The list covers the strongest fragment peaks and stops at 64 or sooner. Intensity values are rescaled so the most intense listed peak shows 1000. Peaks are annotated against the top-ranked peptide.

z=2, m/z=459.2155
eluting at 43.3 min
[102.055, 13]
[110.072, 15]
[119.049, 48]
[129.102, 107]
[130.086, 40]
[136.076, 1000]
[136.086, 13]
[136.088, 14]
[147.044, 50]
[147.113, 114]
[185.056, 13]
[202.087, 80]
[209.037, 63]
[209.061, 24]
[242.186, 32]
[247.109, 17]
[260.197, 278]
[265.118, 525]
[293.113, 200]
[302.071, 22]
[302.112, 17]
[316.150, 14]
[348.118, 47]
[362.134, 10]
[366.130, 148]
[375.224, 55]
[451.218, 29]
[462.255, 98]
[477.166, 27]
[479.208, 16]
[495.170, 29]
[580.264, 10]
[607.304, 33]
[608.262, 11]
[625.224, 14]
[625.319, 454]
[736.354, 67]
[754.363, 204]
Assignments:
  147.113 y1
  260.197 y2
  375.224 y3
  462.255 y4
  625.319 y5
  754.363 y6
  293.113 b2
  129.102 y1-H2O
  130.086 y1-NH3
  242.186 y2-H2O
  607.304 y5-H2O
  736.354 y6-H2O
  265.118 a2
  316.150 int SDL
  348.118 int YSD-H2O
  366.130 int YSD
  495.170 int EYSD
  102.055 imm(E)
  136.076 imm(Y)
Matches:
- YEYSDLK [almost certain]
Modifications: none; Calculated mass: 916.4178 Da; Intensity explained: 88%; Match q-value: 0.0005; Observed mass: 916.416 Da; Residues the ladder does not order: none

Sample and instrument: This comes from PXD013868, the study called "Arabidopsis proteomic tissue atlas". Species sampled: Arabidopsis thaliana. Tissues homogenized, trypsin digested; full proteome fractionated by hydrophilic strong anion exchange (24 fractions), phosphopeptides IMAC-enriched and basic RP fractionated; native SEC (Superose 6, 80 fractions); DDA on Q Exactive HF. Recorded for this sample: strain: Columbia-0; genotype: wild type. Proteolysis: trypsin. Run on Q Exactive HF, fragmented with HCD.